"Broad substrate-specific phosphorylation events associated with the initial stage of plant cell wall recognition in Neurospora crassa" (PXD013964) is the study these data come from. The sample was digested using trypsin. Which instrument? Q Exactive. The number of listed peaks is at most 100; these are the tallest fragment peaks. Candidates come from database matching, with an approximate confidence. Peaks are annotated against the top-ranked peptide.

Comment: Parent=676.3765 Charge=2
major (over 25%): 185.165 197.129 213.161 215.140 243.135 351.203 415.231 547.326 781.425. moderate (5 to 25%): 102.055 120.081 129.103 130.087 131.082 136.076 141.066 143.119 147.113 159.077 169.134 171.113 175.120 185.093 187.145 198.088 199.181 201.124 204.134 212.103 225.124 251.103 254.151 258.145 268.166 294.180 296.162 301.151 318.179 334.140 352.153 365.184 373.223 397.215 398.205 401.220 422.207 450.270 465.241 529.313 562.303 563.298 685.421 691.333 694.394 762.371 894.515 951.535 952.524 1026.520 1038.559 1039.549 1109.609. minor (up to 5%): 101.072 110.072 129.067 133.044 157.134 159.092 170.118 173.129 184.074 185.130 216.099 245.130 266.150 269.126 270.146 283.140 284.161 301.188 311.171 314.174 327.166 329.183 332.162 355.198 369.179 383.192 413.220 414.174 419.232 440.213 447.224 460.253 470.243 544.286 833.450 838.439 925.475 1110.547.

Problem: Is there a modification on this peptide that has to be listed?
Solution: No, none.

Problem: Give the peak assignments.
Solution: 120.081 is Imm-F, 129.103 is y_1-H2O, 130.087 is y_1-NH3, 136.076 is Imm-Y, 147.113 is y_1, 185.165 is a_2, 204.134 is y_2, 213.161 is b_2, 269.126 is int. PNG, 301.151 is y_3-NH3, 318.179 is y_3, 334.140 is int. TSY-H2O, 352.153 is int. TSY, 398.205 is y_4-NH3, 415.231 is y_4, 562.303 is y_5, 838.439 is y_7, 925.475 is y_8, 1026.520 is y_9

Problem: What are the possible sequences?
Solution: VIITSYLFPNGK
Est. probability: 0.90

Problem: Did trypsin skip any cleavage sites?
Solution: Missed sites: 0.

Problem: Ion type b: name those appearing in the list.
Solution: b2.

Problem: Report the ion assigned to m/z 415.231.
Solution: The m/z 415.231 peak is y_4, meaning the last 4 residues (PNGK), charge 1+.

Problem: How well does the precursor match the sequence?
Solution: Error -12.0 ppm vs. calculated m/z 676.3846.